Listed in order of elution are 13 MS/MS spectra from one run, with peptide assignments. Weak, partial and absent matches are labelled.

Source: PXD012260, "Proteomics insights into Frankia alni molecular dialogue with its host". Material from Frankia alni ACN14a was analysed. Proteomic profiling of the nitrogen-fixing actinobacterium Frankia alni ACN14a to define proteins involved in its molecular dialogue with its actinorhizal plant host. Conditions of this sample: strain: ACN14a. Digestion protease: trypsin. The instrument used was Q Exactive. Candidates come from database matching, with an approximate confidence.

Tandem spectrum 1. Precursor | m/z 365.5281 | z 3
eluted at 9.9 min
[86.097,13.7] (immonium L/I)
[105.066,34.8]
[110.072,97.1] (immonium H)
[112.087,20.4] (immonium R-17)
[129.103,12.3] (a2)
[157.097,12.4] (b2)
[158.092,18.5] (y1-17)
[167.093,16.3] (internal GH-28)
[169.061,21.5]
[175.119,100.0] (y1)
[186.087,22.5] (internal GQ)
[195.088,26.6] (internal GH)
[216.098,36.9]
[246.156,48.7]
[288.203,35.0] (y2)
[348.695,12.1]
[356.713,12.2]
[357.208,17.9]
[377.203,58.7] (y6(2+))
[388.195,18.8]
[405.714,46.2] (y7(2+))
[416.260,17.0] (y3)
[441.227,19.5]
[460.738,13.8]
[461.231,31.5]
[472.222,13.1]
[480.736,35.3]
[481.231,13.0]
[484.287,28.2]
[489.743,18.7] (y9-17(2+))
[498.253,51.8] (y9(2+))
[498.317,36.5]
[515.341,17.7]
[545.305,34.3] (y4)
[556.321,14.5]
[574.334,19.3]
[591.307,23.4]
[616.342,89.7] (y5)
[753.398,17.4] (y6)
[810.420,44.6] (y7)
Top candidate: VGQGHAEQLR (prob. 0.99)
Mods: none | Formula: C45H75N17O15 | Intensity explained: 62% | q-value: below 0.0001 | Residues the ladder does not order: none

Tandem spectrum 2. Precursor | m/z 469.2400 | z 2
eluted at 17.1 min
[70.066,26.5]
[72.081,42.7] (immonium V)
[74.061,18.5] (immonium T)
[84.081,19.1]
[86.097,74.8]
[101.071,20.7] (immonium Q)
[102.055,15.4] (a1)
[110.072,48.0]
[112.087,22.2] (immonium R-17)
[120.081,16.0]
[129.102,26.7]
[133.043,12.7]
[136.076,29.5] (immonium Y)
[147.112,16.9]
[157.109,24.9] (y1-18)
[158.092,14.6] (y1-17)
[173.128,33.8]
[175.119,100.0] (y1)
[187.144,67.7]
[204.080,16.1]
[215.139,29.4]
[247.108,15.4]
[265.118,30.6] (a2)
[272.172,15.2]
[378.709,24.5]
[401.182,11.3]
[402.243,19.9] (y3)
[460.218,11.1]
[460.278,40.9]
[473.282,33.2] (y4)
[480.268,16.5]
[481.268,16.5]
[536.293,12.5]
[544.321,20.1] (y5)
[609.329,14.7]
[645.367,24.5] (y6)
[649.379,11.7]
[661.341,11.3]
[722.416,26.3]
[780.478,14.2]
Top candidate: EYTAAVQR (prob. 0.99)
Mods: none | Formula: C40H64N12O14 | Intensity explained: 40% | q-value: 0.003 | Residues the ladder does not order: E1-Y2, V6-Q7

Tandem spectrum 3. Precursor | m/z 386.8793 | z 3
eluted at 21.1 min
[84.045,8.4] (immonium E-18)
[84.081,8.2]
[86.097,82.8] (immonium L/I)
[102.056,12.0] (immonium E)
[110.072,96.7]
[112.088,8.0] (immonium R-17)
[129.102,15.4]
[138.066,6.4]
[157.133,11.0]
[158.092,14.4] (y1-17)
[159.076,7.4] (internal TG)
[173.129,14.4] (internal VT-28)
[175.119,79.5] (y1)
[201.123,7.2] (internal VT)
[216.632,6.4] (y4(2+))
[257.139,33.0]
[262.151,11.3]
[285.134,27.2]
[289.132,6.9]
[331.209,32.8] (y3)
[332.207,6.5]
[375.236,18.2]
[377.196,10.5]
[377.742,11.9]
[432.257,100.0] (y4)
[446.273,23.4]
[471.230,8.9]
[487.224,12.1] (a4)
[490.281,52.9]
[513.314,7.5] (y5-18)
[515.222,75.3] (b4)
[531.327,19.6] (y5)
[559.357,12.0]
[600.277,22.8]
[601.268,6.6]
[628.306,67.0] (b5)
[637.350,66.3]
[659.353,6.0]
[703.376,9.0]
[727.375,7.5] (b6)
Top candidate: NRDELVTGVR (prob. 0.99)
Mods: none | Formula: C47H83N17O17 | Intensity explained: 54% | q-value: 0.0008 | Residues the ladder does not order: N1-E4, G8-V9
Probably co-isolated: ERNAELALSR, charge 3, m/z 386.88; its peaks: 262.15 -> y2; 375.24 -> y3; 446.27 -> y4; 471.23 -> b4; 559.36 -> y5; 600.28 -> b5

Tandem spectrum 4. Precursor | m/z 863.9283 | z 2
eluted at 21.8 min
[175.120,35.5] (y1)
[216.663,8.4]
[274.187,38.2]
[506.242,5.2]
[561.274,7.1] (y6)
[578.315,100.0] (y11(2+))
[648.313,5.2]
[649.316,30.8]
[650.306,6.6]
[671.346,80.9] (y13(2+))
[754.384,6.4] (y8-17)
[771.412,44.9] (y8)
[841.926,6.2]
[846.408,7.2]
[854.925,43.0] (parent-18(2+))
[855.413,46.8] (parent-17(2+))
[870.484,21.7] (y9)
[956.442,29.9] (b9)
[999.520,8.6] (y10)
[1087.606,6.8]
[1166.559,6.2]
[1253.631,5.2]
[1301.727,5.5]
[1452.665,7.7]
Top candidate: AAQDADREVPISGANGR (prob. 0.99)
Mods: none | Formula: C69H115N25O27 | Intensity explained: 75% | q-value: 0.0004 | Residues the ladder does not order: A1-D4, A5-D6, P10-I11, S12-G16

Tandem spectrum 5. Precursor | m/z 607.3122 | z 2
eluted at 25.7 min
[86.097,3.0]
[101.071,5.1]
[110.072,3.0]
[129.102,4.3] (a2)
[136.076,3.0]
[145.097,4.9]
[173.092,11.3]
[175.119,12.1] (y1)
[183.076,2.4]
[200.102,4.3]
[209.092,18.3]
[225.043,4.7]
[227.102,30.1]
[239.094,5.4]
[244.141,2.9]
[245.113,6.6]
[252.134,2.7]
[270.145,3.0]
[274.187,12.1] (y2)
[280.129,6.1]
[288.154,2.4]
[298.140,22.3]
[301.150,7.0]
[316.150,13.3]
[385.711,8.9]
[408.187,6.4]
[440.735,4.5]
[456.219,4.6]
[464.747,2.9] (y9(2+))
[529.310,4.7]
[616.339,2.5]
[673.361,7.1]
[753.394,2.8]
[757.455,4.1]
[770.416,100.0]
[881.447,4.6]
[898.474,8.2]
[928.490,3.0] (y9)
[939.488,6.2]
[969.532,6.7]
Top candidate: VGEPDANVSAVR (prob. 0.90)
Mods: none | Formula: C50H84N16O19 | Intensity explained: 9% | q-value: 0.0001 | Residues the ladder does not order: V1-E3, P4-A10
Probably co-isolated: SRPDVGVVEVR, charge 2, m/z 606.84; its peaks: 244.14 -> b2; 456.22 -> b4; 757.46 -> y7; 939.49 -> b9; 969.53 -> y9

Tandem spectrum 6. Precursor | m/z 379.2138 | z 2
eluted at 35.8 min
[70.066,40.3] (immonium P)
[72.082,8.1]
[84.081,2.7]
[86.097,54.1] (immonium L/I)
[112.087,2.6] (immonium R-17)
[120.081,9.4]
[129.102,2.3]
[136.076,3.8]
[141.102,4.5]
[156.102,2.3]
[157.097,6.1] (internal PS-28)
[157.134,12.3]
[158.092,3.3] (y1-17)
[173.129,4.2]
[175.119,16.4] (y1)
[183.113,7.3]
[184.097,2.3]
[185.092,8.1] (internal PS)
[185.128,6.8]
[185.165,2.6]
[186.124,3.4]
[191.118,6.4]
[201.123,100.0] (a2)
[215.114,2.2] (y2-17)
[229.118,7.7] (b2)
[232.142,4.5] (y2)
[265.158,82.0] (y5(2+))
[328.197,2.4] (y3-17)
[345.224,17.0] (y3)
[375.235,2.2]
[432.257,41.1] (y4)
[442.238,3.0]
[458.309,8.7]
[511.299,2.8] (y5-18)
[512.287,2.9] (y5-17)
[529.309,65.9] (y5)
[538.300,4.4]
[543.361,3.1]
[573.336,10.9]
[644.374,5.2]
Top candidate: DLPSLGR (prob. 0.99)
Mods: none | Formula: C32H56N10O11 | Intensity explained: 80% | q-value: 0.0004 | Residues the ladder does not order: D1-L2

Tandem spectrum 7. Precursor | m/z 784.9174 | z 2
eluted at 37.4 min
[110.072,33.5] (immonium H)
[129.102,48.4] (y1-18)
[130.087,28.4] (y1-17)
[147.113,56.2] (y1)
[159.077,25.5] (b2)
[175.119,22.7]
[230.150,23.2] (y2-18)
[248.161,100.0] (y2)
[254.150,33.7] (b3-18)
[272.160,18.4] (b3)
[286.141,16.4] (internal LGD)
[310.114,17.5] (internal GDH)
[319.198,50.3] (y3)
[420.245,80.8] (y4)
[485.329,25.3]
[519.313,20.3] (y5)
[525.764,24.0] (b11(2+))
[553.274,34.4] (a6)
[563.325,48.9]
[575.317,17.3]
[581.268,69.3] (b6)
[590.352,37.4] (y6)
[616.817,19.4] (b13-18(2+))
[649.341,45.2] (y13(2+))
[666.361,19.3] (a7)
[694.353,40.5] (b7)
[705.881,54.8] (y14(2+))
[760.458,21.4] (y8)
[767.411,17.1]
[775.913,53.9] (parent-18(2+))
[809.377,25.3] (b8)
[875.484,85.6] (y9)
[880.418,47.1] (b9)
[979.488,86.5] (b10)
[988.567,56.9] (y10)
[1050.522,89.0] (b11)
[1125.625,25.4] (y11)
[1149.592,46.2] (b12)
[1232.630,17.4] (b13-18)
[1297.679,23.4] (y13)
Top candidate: SALGDHIDAVAVTATK (prob. 0.99)
Mods: none | Formula: C67H113N19O24 | Intensity explained: 92% | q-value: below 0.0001 | Residues the ladder does not order: S1-A2, G4-D5

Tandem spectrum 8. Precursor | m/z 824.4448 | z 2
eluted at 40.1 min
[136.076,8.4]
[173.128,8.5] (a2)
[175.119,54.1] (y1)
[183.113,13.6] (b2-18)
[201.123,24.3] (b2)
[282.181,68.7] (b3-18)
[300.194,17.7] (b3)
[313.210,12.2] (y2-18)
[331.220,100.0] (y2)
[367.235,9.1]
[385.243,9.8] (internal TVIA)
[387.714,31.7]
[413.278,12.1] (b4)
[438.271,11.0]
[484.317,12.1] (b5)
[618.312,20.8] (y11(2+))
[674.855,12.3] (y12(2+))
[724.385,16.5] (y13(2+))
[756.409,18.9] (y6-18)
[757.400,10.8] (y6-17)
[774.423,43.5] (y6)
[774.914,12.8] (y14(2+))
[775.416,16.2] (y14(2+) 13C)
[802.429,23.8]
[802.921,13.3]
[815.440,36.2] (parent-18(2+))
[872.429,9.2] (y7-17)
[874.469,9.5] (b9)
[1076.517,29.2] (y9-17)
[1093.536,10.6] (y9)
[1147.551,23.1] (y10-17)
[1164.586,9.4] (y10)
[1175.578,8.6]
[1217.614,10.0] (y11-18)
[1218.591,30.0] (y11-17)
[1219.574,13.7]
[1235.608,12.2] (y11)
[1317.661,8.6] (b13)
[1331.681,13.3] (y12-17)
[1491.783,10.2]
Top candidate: VTVIAAGFDTVQDRR (prob. 0.99)
Mods: none | Formula: C71H118N22O23 | Intensity explained: 84% | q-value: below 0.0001 | Residues the ladder does not order: G7-D9, T10-D13

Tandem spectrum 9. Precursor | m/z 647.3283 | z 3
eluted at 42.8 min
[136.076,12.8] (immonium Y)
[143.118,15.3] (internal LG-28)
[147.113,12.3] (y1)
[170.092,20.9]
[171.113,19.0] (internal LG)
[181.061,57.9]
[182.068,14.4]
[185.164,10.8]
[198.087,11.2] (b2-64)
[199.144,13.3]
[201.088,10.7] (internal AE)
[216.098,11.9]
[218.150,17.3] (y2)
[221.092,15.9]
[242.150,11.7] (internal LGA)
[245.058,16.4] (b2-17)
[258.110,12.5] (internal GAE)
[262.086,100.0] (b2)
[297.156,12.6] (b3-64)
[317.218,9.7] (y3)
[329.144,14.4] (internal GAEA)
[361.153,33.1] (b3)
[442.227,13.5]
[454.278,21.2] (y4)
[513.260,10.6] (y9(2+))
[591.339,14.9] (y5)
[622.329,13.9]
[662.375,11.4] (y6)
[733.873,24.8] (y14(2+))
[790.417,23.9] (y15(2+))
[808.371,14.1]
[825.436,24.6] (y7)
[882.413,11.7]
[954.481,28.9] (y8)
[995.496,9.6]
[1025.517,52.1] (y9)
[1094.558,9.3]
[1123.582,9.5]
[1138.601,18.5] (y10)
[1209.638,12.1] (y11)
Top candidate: NM[+15.9949]VLGAEALAEYAHHVAK (prob. 0.99)
Mods: oxidation on M2 | Formula: C85H134N24O26S | Intensity explained: 71% | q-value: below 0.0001 | Residues the ladder does not order: N1-M2, G5-E7

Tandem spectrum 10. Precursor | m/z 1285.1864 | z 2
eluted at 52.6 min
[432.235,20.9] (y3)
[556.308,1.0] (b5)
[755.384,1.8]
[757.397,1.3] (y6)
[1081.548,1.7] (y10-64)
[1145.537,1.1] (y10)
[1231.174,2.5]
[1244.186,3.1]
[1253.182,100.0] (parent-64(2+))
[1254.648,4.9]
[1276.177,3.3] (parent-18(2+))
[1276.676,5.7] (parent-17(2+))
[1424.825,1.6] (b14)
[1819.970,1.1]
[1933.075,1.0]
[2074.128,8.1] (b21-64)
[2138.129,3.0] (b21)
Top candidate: LSQQVLGTLGTVARPSGM[+15.9949]PIDAWR (prob. 0.60)

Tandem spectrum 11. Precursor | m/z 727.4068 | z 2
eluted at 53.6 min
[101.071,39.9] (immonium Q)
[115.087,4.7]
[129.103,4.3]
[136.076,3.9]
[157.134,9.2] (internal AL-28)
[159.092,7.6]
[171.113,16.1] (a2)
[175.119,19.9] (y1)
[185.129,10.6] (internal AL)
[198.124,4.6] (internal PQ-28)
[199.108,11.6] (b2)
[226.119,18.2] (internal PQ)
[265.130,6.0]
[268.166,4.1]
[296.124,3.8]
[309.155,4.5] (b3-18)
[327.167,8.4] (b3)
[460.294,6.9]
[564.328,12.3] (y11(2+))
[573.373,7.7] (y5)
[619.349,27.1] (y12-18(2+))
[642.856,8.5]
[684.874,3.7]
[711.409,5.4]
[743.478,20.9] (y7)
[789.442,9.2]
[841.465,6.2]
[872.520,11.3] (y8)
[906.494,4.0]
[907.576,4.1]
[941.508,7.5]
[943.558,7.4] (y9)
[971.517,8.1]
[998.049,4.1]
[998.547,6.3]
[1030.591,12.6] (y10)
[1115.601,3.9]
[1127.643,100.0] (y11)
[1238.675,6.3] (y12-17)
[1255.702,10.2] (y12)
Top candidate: TPQPSAEGLLTALR (prob. 0.99)
Mods: none | Formula: C63H108N18O21 | Intensity explained: 76% | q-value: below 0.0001 | Residues the ladder does not order: T1-P2, G8-L9, L10-L13

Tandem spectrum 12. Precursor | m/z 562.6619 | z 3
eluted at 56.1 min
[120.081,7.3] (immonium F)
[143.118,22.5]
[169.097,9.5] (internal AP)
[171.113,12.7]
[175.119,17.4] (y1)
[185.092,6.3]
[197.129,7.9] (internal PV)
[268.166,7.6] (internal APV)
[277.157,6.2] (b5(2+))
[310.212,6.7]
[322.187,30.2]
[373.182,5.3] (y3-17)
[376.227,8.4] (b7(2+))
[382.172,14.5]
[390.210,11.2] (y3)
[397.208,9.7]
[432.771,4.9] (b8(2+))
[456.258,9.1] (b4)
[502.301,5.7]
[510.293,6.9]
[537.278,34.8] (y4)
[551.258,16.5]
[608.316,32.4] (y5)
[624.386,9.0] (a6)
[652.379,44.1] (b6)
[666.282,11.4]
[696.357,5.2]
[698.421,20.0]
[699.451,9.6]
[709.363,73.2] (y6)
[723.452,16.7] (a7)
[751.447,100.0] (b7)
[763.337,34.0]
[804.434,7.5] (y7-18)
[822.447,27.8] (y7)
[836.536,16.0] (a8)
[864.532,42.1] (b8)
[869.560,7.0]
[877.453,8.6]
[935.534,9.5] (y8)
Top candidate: DRIAPVVILTAFSQR (prob. 0.99)
Mods: none | Formula: C76H128N22O21 | Intensity explained: 69% | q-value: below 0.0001 | Residues the ladder does not order: D1-A4, S13-Q14
Probably co-isolated: GLEPAVELLPDGGDFR, charge 3, m/z 562.29; its peaks: 171.11 -> b2; 322.19 -> y2; 397.21 -> b4; 551.26 -> y5; 666.28 -> y6; 696.36 -> b7; 763.34 -> y7

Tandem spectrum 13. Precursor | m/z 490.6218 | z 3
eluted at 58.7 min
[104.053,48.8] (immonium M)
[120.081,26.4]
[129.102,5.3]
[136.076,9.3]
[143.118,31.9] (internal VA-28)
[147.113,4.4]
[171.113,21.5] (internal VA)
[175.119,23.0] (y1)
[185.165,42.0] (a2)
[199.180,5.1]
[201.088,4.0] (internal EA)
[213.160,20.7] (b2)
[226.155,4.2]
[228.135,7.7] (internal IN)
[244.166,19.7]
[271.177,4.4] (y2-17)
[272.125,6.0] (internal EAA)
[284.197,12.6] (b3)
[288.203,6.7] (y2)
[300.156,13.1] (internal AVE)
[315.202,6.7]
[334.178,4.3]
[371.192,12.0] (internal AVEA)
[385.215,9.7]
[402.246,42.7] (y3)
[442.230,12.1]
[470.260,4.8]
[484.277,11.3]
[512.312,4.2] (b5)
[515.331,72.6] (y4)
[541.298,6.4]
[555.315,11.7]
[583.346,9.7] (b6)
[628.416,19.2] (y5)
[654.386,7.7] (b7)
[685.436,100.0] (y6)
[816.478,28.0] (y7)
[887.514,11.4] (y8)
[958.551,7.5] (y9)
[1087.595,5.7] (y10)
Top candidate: LVAVEAAMGLINLR (prob. 0.99)
Mods: none | Formula: C65H116N18O18S | Intensity explained: 80% | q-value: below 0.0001 | Residues the ladder does not order: L1-V2